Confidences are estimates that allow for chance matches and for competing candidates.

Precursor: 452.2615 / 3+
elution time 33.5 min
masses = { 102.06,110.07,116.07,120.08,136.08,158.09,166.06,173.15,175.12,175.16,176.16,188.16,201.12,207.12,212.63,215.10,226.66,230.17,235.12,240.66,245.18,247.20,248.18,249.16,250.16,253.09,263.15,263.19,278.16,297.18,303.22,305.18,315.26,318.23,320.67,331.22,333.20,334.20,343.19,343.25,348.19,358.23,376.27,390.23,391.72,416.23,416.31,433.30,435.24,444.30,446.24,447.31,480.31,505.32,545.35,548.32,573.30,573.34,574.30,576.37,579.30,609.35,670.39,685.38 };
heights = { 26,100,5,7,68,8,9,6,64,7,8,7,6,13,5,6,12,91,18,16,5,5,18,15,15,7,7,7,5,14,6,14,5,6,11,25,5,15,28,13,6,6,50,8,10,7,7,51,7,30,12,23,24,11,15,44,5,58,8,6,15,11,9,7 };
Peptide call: (tmt)-TLEPHN(deam)GK(tmt), 99%
Chemical formula: C54[13C]8H101N13[15N]2O18
Monoisotopic mass: 1353.7658 Da
Backbone bonds with an ion: 7 of 7
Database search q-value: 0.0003
Species: Mus musculus
Precursor neutral mass: 1353.763 Da
Order not fixed by the main ion series: none
Interpreted peaks:
m/z 102.06: imm(E)
m/z 110.07: imm(H)
m/z 230.17: whole tag
m/z 303.22: a1
m/z 331.22: b1
m/z 343.19: y4^2
m/z 376.27: y1
m/z 391.72: y5^2
m/z 416.31: a2
m/z 433.30: y2
m/z 444.30: b2
m/z 545.35: a3
m/z 548.32: y3
m/z 573.34: b3
m/z 670.39: b4
m/z 685.38: y4

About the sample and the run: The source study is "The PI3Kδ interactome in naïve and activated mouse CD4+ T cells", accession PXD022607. Sample from Mus musculus. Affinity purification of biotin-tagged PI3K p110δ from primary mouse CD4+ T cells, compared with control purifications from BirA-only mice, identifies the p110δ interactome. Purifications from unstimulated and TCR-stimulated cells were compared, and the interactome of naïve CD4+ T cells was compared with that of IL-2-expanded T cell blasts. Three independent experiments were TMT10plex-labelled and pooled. Sample details: material: CD4+ T cell blasts; extract: streptavidin affinity purification; mixed: p110δ-AviTag vs control pull-down, unstimulated vs TCR-stimulated. Protein digestion was performed with trypsin. Recorded with HCD fragmentation (instrument: Q Exactive Plus).